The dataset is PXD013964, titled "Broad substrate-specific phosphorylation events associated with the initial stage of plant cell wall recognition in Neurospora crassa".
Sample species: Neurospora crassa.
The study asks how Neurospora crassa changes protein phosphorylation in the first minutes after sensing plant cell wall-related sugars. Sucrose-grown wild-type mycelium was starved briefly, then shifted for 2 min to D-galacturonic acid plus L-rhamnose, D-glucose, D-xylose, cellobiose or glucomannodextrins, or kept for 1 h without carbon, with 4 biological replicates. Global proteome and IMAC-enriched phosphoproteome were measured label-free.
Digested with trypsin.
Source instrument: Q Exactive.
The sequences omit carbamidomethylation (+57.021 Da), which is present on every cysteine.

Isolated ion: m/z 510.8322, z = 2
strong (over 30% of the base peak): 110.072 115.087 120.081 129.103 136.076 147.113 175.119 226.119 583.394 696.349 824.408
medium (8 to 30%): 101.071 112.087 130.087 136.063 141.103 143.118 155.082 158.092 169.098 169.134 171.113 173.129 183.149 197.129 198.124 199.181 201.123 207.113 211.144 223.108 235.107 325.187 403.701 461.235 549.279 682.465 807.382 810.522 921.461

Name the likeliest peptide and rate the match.
LPQVPIVVR
Chance of being right: 99%

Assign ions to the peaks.
101.07 immonium Q, 112.09 immonium R-17, 158.09 y1-17, 175.12 y1, 183.15 a2, 211.14 b2, 325.19 internal PQV, 583.39 y5, 682.47 y6, 810.52 y7

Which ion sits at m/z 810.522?
The ion at m/z 810.522 is y7, corresponding to the last 7 residues (QVPIVVR), charge 1+.

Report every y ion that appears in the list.
y1, y5, y6 and y7.

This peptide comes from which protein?
Large ribosomal subunit protein uL15 (rpl-28, P08978), residues 118 to 126.

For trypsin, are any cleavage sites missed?
No missed cleavages.